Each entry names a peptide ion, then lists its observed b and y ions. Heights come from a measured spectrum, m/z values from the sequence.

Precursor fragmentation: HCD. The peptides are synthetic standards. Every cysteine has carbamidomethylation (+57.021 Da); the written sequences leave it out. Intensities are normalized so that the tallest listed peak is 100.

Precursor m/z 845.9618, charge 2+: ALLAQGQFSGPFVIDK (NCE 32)
BEGIN PEAKS
picco 147.113: 14.2 y_1
picco 185.128: 100.0 b_2
picco 262.140: 43.1 y_2
picco 298.213: 88.2 b_3
picco 369.250: 28.8 b_4
picco 375.224: 54.5 y_3
picco 431.737: 1.1 y_8^2+
picco 474.292: 17.8 y_4
picco 497.308: 6.8 b_5
picco 554.330: 5.6 b_6
picco 569.301: 1.7 y_10^2+
picco 621.361: 2.0 y_5
picco 661.841: 2.6 y_12^2+
picco 682.388: 2.8 b_7
picco 697.359: 1.3 y_13^2+
picco 718.413: 29.5 y_6
picco 753.901: 1.2 y_14^2+
picco 775.435: 50.7 y_7
picco 829.457: 4.1 b_8
picco 862.467: 66.2 y_8
picco 973.510: 2.0 b_10
picco 1009.535: 58.3 y_9
picco 1137.594: 11.7 y_10
picco 1194.615: 93.1 y_11
picco 1217.631: 2.0 b_12
picco 1316.700: 1.4 b_13
picco 1322.674: 23.6 y_12
picco 1393.711: 27.9 y_13
picco 1506.795: 4.1 y_14
END PEAKS

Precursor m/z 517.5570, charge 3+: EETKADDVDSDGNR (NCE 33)
BEGIN PEAKS
picco 175.119: 11.6 y_1
picco 259.092: 6.6 b_2
picco 274.625: 4.1 y_5^2+
picco 346.183: 61.8 y_3
picco 461.210: 39.8 y_4
picco 548.242: 77.6 y_5
picco 596.265: 8.1 y_11^2+
picco 646.789: 10.2 y_12^2+
picco 663.269: 100.0 y_6
picco 674.299: 6.3 b_6
picco 711.311: 6.1 y_13^2+
picco 789.326: 23.8 b_7
END PEAKS

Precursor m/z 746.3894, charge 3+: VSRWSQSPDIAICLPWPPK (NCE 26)
BEGIN PEAKS
picco 147.113: 6.0 y_1
picco 171.113: 1.1 y_3^2+
picco 187.108: 2.4 b_2
picco 244.166: 11.8 y_2
picco 341.218: 100.0 y_3
picco 343.209: 3.9 b_3
picco 416.209: 5.1 b_7^2+
picco 449.236: 3.9 y_7^2+
picco 464.735: 3.1 b_8^2+
picco 505.778: 10.8 y_8^2+
picco 522.249: 26.2 b_9^2+
picco 541.297: 2.8 y_9^2+
picco 578.791: 23.3 b_10^2+
picco 614.309: 44.0 b_11^2+
picco 616.320: 3.4 b_5
picco 624.350: 44.2 y_5
picco 670.852: 8.9 b_12^2+
picco 703.879: 15.4 y_12^2+
picco 737.434: 18.1 y_6
picco 744.379: 16.6 b_6
picco 747.395: 3.7 y_13^2+
picco 750.867: 6.7 b_13^2+
picco 807.409: 5.3 b_14^2+
picco 831.411: 40.8 b_7
picco 897.465: 100.0 y_7
picco 948.975: 6.5 b_16^2+
picco 1010.549: 60.6 y_8
picco 1043.490: 40.8 b_9
picco 1081.586: 53.0 y_9
picco 1156.575: 18.0 b_10
picco 1194.670: 4.9 y_10
picco 1227.612: 35.7 b_11
picco 1309.697: 5.4 y_11
picco 1340.696: 9.9 b_12
picco 1406.750: 7.2 y_12
picco 1500.726: 2.9 b_13
picco 1613.810: 6.4 b_14
END PEAKS

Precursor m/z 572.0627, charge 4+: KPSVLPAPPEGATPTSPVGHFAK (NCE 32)
BEGIN PEAKS
picco 147.113: 5.9 y_1
picco 157.097: 1.5 b_3^2+
picco 183.113: 0.5 y_3^2+
picco 218.150: 3.3 y_2
picco 226.155: 3.5 b_2
picco 280.153: 0.7 y_5^2+
picco 311.700: 9.4 b_6^2+
picco 313.187: 0.7 b_3
picco 329.687: 0.5 y_6^2+
picco 347.218: 2.6 b_7^2+
picco 347.522: 0.7 y_10^3+
picco 365.218: 5.7 y_3
picco 378.214: 30.9 y_7^2+
picco 395.745: 4.1 b_8^2+
picco 412.255: 4.6 b_4
picco 421.730: 10.0 y_8^2+
picco 472.253: 0.5 y_9^2+
picco 499.256: 1.9 y_15^3+
picco 502.277: 3.6 y_4
picco 520.780: 13.5 y_10^2+
picco 525.340: 37.2 b_5
picco 531.607: 14.3 y_16^3+
picco 537.303: 0.9 b_11^2+
picco 559.299: 15.0 y_5
picco 571.304: 3.1 y_11^2+
picco 622.392: 1.7 b_6
picco 635.333: 3.2 y_13^2+
picco 658.367: 8.1 y_6
picco 693.429: 100.0 b_7
picco 699.854: 2.4 y_14^2+
picco 748.381: 26.4 y_15^2+
picco 755.420: 31.9 y_7
picco 790.482: 1.4 b_8
picco 796.907: 13.5 y_16^2+
picco 842.452: 11.8 y_8
picco 943.500: 4.0 y_9
picco 1040.552: 19.6 y_10
picco 1141.600: 3.4 y_11
picco 1212.637: 0.7 y_12
picco 1269.659: 2.9 y_13
picco 1398.701: 0.8 y_14
END PEAKS